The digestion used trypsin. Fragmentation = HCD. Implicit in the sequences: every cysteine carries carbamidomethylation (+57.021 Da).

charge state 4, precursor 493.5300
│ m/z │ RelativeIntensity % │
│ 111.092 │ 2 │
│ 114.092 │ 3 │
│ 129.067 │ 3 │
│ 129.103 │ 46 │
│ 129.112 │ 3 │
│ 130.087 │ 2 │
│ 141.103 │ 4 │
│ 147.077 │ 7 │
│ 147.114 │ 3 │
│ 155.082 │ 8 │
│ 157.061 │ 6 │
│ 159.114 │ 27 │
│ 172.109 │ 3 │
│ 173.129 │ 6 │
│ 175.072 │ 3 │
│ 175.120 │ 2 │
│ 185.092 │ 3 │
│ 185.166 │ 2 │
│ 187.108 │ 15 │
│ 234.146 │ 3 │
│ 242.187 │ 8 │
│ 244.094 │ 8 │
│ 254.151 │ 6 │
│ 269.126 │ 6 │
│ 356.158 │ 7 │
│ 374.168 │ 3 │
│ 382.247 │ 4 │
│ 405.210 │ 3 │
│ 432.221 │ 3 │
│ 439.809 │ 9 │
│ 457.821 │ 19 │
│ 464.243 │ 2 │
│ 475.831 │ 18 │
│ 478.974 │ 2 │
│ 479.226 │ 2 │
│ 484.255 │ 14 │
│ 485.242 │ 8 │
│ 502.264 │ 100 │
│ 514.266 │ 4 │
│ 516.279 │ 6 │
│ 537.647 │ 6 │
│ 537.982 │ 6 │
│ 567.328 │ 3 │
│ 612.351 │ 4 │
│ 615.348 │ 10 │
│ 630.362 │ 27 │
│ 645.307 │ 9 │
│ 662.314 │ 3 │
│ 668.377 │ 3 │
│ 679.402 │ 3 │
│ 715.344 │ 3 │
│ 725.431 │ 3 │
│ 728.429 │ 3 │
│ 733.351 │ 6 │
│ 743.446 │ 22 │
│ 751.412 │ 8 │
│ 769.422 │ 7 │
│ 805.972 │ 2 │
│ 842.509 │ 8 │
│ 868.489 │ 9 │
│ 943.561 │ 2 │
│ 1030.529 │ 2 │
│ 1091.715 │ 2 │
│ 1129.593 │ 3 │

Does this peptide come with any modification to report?
Modifications to report: none.

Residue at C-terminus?
Lysine, i.e. K.

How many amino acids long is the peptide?
The peptide is 21 residues long.

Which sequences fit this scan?
VSSSPGVKGGATTVLKPGNSK
Estimated confidence: secure
Other candidates: none

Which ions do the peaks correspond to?
GA internal at 129.067 | y(1)-H2O at 129.103 | y(1)-NH3 at 130.087 | SS-CO internal at 147.077 | y(1) at 147.114 | PG internal at 155.082 | SS-H2O internal at 157.061 | a(2) at 159.114 | SS internal at 175.072 | SP internal at 185.092 | b(2) at 187.108 | y(2) at 234.146 | LK internal at 242.187 | PGV internal at 254.151 | PGN internal at 269.126 | PGNS internal at 356.158 | PGVK internal at 382.247 | y(4) at 405.210 | b(11)++ at 464.243 | y(5)-H2O at 484.255 | y(5)-NH3 at 485.242 | y(5) at 502.264 | y(17)+++ at 537.647 | y(17)+++ isotope at 537.982 | y(6)-H2O at 612.351 | y(13)++ at 615.348 | y(6) at 630.362 | y(14)++ at 679.402 | y(7)-H2O at 725.431 | y(7) at 743.446 | y(17)++ at 805.972 | y(8) at 842.509 | y(9) at 943.561 | b(13) at 1129.593

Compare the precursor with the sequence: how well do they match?
Calc. m/z 493.5272, error +5.7 ppm.

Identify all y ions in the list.
y1, y2, y4, y5, y6, y7, y8, y9, y13, y14 and y17.